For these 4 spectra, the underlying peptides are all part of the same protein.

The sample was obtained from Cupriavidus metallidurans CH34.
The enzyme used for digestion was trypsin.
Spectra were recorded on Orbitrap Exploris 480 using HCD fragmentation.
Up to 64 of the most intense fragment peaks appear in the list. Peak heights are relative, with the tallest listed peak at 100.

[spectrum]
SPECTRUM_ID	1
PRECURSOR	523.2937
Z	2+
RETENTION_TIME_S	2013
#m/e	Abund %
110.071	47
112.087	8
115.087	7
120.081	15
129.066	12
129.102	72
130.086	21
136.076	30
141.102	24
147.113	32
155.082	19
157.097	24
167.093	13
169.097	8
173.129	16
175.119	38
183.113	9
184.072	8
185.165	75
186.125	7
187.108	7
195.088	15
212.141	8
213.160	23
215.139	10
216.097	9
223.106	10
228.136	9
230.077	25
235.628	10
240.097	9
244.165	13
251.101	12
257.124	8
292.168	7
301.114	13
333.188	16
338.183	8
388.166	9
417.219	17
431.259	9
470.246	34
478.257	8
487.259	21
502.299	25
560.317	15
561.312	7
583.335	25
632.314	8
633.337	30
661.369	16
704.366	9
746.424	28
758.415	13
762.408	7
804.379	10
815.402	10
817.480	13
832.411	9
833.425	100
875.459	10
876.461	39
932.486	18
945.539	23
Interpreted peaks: 175.119 -> y1+ +R; 333.188 -> y3+ +GT; 470.246 -> y4+ +H; 235.628 -> y4++; 583.335 -> y5+ +L; 292.168 -> y5++; 833.425 -> y7+ +SY; 417.219 -> y7++; 932.486 -> y8+ +V; 213.160 -> b2+ +LV; 185.165 -> a2+; 110.071 -> imm(H); 112.087 -> imm(R-NH3); 136.076 -> imm(Y)
Candidate: LVSYLHGTR [0.98]

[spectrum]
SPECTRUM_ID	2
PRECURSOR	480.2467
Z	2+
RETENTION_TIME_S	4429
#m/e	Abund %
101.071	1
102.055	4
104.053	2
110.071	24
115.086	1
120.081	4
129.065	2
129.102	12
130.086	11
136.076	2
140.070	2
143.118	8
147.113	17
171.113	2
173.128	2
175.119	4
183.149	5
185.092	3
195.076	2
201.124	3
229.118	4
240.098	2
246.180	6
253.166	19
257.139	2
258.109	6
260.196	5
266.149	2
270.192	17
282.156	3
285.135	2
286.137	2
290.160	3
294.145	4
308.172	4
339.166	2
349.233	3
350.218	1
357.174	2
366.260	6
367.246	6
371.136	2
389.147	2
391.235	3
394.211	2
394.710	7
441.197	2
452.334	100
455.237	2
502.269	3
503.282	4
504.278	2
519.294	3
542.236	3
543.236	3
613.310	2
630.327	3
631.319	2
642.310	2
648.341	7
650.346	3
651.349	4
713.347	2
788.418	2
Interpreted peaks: 147.113 -> y1+ +K; 260.196 -> y2+ +L; 391.235 -> y3+ +M; 519.294 -> y4+ +Q; 648.341 -> y5+ +E; 441.197 -> b4+; 129.102 -> y1-H2O+; 130.086 -> y1-NH3+; 502.269 -> y4-NH3+; 630.327 -> y5-H2O+; 195.076 -> b2-H2O+; 294.145 -> b3-H2O+; 185.092 -> a2+; 101.071 -> imm(Q); 102.055 -> imm(E); 104.053 -> imm(M)
Candidate: (-17.03)-QTVEQMLK [0.99]

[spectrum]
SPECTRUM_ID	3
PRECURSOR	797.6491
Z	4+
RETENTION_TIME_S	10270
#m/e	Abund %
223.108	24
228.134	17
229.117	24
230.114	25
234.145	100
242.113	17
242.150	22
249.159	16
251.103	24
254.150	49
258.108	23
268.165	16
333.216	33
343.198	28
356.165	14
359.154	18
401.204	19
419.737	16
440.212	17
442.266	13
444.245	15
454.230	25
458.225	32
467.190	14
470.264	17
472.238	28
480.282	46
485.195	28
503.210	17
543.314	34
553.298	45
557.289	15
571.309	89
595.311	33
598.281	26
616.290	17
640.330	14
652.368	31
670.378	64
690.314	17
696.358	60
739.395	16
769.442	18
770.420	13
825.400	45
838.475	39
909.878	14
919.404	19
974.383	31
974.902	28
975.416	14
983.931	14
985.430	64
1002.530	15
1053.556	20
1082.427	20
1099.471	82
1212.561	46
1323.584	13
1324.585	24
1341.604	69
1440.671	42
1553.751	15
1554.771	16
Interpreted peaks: 234.145 -> y2+ +SK; 333.216 -> y3+ +V; 480.282 -> y4+ +F; 595.311 -> y5+ +D; 696.358 -> y6+ +T; 825.400 -> y7+ +E; 985.430 -> y8+ +C(+57.02); 1099.471 -> y9+ +N; 1212.561 -> y10+ +L; 1341.604 -> y11+ +E; 1440.671 -> y12+ +V; 1553.751 -> y13+ +L; 401.204 -> b4+; 458.225 -> b5+ +G; 571.309 -> b6+ +I; 670.378 -> b7+ +V; 769.442 -> b8+ +V; 1323.584 -> y11-H2O+; 1324.585 -> y11-NH3+; 254.150 -> b3-H2O+; 440.212 -> b5-H2O+; 553.298 -> b6-H2O+; 652.368 -> b7-H2O+; 838.475 -> b9-H2O+; 543.314 -> a6+; 223.108 -> int. SY-CO; 228.134 -> int. LN; 229.117 -> int. ID; 230.114 -> int. TGA; 242.150 -> int. GAL; 251.103 -> int. SY; 258.108 -> int. AEG; 343.198 -> int. TGAL; 359.154 -> int. TAEG
Candidate: VTAEGIVVSYIDGTTGALVELNC(+57.02)ETDFVSK [0.99]

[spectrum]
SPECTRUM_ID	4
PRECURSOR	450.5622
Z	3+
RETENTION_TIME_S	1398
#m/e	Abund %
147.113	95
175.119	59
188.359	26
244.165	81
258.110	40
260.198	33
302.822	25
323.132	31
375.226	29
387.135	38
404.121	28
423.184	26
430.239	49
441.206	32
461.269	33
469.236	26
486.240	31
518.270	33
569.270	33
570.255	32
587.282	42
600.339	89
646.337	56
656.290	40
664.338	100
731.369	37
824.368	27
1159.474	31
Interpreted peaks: 147.113 -> y1+ +K; 260.198 -> y2+ +L; 664.338 -> y5+ +EQM(+15.99); 486.240 -> b4+; 587.282 -> b5+ +T; 518.270 -> y4-NH3+; 600.339 -> y5-CH4SO+; 646.337 -> y5-H2O+; 569.270 -> b5-H2O+; 570.255 -> b5-NH3+
Candidate: NDKQTVEQM(+15.99)LK [0.99]

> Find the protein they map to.
Elongation factor Ts (tsf, Q1LNF7).

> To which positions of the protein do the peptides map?
VTAEGIVVSYIDGTTGALVELNCETDFVSK (56-85), LVSYLHGTR (150-158), NDKQTVEQMLK (243-253), QTVEQMLK (246-253).

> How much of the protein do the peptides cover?
Of the 292 residues in the protein, the peptides cover 50, or 17%.